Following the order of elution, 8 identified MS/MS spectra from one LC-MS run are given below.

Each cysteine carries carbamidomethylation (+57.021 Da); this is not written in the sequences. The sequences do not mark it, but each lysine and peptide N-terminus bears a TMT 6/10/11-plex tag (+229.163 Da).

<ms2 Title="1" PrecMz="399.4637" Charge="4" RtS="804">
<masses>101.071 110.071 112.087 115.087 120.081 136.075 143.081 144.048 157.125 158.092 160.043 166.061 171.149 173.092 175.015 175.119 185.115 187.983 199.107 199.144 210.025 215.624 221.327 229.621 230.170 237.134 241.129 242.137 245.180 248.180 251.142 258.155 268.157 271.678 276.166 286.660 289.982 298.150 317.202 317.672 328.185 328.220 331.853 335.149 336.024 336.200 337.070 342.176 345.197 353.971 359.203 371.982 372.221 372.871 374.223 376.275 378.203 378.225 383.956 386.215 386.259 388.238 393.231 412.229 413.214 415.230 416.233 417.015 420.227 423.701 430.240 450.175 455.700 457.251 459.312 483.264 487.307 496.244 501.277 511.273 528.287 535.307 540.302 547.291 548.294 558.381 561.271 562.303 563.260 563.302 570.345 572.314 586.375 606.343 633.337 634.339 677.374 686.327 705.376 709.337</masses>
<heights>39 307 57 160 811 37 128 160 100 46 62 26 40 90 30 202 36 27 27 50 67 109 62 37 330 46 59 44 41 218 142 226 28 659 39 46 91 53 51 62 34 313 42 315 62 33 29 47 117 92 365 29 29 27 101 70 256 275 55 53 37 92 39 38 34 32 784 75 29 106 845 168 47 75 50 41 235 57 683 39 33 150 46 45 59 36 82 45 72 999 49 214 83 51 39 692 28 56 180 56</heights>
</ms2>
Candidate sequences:
1) SLGVVHM(ox)DHQAR, probability 0.90
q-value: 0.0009 | Residues whose order the peaks leave open: L2-G3, H6-D8, H9-A11
Fragment assignments: 101.071 (Q immonium), 110.071 (H immonium), 112.087 (R-17 immonium), 158.092 (y1-17), 175.119 (y1), 230.170 (cleaved tag), 317.202 (b1), 423.701 (y7-64^2), 455.700 (y7^2), 459.312 (a3), 487.307 (b3), 511.273 (y4), 558.381 (a4), 586.375 (b4), 709.337 (y6-64)

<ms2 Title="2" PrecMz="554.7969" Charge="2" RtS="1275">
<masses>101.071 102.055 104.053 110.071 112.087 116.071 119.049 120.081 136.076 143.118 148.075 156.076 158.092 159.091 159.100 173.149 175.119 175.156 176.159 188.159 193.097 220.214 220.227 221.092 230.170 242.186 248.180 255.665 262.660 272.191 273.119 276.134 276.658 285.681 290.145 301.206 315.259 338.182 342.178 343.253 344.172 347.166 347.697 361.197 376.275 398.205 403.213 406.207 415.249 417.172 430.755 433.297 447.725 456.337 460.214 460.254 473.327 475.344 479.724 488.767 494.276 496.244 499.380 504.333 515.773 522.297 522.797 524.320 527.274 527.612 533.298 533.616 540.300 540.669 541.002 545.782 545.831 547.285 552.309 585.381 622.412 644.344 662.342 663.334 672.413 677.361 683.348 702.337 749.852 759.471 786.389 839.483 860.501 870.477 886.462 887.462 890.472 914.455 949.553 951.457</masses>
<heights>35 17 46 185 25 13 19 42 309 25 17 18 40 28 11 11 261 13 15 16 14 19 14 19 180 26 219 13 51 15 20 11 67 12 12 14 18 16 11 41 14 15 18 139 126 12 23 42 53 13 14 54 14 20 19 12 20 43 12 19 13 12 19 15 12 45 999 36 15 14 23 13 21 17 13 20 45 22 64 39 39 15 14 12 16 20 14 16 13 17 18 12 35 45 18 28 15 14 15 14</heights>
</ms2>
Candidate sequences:
1) LLESM(ox)DR, probability 0.90
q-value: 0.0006 | Residues whose order the peaks leave open: none
Fragment assignments: 102.055 (E immonium), 104.053 (M immonium), 112.087 (R-17 immonium), 158.092 (y1-17), 175.119 (y1), 230.170 (cleaved tag), 273.119 (y2-17), 290.145 (y2), 315.259 (a1), 343.253 (b1), 456.337 (b2), 460.214 (y4-64), 522.797 (p-64^2), 585.381 (b3), 672.413 (b4), 702.337 (y6-64), 870.477 (b6-64)

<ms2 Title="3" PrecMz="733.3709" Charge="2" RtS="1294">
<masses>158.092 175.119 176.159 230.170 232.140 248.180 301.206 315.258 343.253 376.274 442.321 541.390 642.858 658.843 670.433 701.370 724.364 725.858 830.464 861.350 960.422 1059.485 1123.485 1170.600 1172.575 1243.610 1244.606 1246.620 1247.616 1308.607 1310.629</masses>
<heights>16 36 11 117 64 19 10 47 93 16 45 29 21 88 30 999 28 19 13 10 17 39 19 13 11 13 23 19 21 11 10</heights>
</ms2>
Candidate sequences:
1) IVVECM(ox)QEGR, probability 0.99
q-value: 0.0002 | Residues whose order the peaks leave open: M6-E8
Fragment assignments: 158.092 (y1-17), 175.119 (y1), 230.170 (cleaved tag), 232.140 (y2), 315.258 (a1), 343.253 (b1), 442.321 (b2), 541.390 (b3), 670.433 (b4), 701.370 (p-64^2), 724.364 (p-18^2), 830.464 (b5), 861.350 (y7-64), 960.422 (y8-64), 1059.485 (y9-64), 1123.485 (y9), 1170.600 (b8-64)

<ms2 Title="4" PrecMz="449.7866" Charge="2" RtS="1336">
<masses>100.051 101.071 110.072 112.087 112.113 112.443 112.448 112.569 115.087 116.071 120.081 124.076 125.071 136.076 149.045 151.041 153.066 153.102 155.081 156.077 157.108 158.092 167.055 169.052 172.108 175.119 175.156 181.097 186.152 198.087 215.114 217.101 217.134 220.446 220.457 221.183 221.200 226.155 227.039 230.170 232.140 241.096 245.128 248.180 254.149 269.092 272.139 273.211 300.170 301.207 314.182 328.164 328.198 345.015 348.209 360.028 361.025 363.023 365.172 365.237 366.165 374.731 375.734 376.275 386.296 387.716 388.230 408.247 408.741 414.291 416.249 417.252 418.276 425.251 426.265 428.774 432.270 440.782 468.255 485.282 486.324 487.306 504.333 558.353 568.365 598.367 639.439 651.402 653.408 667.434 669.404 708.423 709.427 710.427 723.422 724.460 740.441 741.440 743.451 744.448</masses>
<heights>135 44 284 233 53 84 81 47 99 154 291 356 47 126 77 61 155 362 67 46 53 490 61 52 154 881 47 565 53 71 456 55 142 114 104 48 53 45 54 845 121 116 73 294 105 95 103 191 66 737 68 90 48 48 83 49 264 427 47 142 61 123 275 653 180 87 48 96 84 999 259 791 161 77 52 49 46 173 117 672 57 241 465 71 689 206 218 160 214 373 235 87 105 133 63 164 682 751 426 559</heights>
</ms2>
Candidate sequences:
1) ALPGVGR, probability 0.99
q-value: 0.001 | Residues whose order the peaks leave open: none
Fragment assignments: 112.087 (R-17 immonium), 157.108 (y1-18), 158.092 (y1-17), 175.119 (y1), 215.114 (y2-17), 230.170 (cleaved tag), 232.140 (y2), 254.149 (internal-PGV), 273.211 (a1), 301.207 (b1), 314.182 (y3-17), 386.296 (a2), 388.230 (y4), 414.291 (b2), 440.782 (p-18^2), 468.255 (y5-17), 485.282 (y5), 568.365 (b4), 598.367 (y6), 639.439 (a5), 667.434 (b5), 724.460 (b6)

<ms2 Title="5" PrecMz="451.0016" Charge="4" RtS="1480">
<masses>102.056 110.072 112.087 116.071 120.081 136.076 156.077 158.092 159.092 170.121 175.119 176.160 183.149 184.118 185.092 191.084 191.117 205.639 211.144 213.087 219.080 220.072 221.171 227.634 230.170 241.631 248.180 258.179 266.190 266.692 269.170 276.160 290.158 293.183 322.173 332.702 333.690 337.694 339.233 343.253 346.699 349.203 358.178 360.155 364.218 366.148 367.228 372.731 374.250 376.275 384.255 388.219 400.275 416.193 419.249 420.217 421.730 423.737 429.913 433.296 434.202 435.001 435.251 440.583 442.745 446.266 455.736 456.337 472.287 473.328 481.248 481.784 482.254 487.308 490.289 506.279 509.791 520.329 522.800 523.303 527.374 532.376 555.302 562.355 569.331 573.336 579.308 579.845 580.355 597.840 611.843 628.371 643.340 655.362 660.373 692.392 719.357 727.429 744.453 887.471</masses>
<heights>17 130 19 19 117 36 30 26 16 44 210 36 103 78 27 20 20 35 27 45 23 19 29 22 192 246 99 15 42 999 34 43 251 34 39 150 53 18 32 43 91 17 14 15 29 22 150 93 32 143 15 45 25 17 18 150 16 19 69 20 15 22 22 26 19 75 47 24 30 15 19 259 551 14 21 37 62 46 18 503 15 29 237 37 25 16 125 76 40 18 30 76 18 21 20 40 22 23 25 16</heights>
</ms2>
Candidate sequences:
1) HDPLM(ox)AFPDKR, probability 0.99
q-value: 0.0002 | Residues whose order the peaks leave open: P8-D9
Fragment assignments: 110.072 (H immonium), 112.087 (R-17 immonium), 120.081 (F immonium), 158.092 (y1-17), 175.119 (y1), 183.149 (internal-PL-28), 184.118 (b1^2), 185.092 (internal-DP-28), 191.084 (internal-M(ox)A-28), 211.144 (internal-PL), 213.087 (internal-DP), 219.080 (internal-M(ox)A), 230.170 (cleaved tag), 241.631 (b2^2), 258.179 (y2-17^2), 266.692 (y2^2), 290.158 (b3^2), 337.694 (b4-18^2), 339.233 (a1), 346.699 (b4^2), 358.178 (internal-PLM(ox)), 360.155 (internal-FPD), 364.218 (y4-17^2), 366.148 (internal-M(ox)AF), 367.228 (b1), 372.731 (y4^2), 420.217 (b5^2), 435.001 (p-64^4), 435.251 (p-64^4 13C), 440.583 (y9^3), 446.266 (y5^2), 455.736 (b6^2), 481.784 (y6^2), 482.254 (b2), 523.303 (y7-64^2), 532.376 (y2), 555.302 (y7^2), 579.308 (b3), 579.845 (y8-64^2), 611.843 (y8^2), 628.371 (y9-64^2), 660.373 (y9^2), 692.392 (b4), 727.429 (y4-17), 744.453 (y4)

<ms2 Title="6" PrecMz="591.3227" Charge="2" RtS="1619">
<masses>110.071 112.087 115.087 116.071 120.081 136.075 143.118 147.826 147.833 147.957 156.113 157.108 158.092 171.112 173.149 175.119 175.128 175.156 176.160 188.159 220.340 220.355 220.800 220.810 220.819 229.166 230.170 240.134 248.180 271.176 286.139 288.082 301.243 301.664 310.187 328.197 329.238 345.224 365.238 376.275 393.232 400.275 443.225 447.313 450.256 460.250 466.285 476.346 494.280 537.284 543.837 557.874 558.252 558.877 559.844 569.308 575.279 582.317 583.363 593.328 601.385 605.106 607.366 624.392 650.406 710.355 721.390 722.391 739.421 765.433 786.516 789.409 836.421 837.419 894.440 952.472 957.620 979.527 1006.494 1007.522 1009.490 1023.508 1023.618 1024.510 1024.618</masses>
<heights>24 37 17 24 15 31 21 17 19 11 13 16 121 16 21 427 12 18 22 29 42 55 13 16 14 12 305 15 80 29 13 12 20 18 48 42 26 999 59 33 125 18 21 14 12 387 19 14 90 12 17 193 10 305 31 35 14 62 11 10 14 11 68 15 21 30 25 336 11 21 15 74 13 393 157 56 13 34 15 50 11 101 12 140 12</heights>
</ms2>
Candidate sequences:
1) YTIDDGLR, probability 0.99
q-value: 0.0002 | Residues whose order the peaks leave open: none
Fragment assignments: 112.087 (R-17 immonium), 136.075 (Y immonium), 143.118 (internal-GL-28), 157.108 (y1-18), 158.092 (y1-17), 171.112 (internal-GL), 175.119 (y1), 230.170 (cleaved tag), 271.176 (y2-17), 286.139 (internal-DGL), 288.082 (internal-DDG), 328.197 (y3-17), 345.224 (y3), 365.238 (a1), 393.232 (b1), 443.225 (y4-17), 460.250 (y4), 466.285 (a2), 494.280 (b2), 558.252 (y5-17), 575.279 (y5), 582.317 (p-18^2), 607.366 (b3), 722.391 (b4), 789.409 (y7), 837.419 (b5), 894.440 (b6), 979.527 (a7), 1007.522 (b7)

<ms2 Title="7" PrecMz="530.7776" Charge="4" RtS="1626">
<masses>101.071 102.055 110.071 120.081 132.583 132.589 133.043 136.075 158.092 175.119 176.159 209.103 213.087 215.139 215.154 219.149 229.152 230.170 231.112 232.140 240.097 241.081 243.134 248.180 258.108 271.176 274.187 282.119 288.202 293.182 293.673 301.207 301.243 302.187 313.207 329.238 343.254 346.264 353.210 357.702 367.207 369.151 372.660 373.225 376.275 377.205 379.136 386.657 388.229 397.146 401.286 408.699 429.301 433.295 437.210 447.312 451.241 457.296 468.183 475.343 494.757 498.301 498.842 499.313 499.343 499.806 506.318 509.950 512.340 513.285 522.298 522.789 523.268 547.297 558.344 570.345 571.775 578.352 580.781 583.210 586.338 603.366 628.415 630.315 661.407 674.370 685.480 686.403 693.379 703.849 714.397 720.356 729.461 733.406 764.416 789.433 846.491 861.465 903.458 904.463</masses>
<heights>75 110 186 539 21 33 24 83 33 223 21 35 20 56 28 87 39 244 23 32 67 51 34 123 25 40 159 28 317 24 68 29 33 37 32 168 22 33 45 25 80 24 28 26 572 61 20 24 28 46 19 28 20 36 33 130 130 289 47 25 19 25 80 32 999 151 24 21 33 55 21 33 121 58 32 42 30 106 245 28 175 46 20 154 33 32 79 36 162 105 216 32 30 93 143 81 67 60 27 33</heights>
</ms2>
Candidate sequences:
1) VQEQFVDGSHADMAK, probability 0.99
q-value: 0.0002 | Residues whose order the peaks leave open: none
Fragment assignments: 101.071 (Q immonium), 102.055 (E immonium), 110.071 (H immonium), 120.081 (F immonium), 209.103 (internal-HA), 230.170 (cleaved tag), 240.097 (internal-QE-18), 258.108 (internal-QE), 282.119 (internal-GSH), 301.243 (a1), 329.238 (b1), 376.275 (y1), 397.146 (internal-DGSH), 429.301 (a2), 447.312 (y2), 451.241 (y6^2), 457.296 (b2), 494.757 (y7^2), 523.268 (y8^2), 558.344 (a3), 571.775 (y9-18^2), 578.352 (y3), 580.781 (y9^2), 586.338 (b3), 630.315 (y10^2), 686.403 (a4), 693.379 (y4), 703.849 (y11^2), 714.397 (b4), 764.416 (y5), 861.465 (b5)

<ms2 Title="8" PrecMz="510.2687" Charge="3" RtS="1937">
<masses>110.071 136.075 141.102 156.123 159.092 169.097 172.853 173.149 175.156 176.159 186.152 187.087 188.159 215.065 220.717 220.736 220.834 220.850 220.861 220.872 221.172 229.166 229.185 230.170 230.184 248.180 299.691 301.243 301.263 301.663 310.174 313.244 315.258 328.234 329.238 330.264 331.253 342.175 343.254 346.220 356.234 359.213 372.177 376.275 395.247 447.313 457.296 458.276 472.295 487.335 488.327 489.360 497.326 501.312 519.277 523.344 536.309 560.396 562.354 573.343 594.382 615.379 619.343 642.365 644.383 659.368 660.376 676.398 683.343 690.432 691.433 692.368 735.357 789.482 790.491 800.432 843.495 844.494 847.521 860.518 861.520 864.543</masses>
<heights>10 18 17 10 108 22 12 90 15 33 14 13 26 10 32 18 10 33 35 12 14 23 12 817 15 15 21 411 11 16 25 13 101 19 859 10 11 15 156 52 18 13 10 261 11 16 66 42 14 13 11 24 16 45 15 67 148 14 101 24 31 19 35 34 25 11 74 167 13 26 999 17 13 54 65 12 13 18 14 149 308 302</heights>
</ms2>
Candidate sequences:
1) ELTSWM(ox)CK, probability 0.90
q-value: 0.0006 | Residues whose order the peaks leave open: none
Fragment assignments: 159.092 (W immonium), 230.170 (cleaved tag), 310.174 (y3-64^2), 342.175 (y3^2), 359.213 (b1), 376.275 (y1), 472.295 (b2), 519.277 (y2-17), 536.309 (y2), 573.343 (b3), 619.343 (y3-64), 642.365 (b4-18), 660.376 (b4), 683.343 (y3)

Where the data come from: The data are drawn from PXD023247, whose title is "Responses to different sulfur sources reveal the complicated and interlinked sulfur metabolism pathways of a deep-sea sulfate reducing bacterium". The sample material stems from Oceanidesulfovibrio marinus. Conditions of this sample: run type: fraction series; strain: CS1; material: cells. Peptides were produced with trypsin as the protease. Fragmentation by HCD; spectra measured on Q Exactive Plus.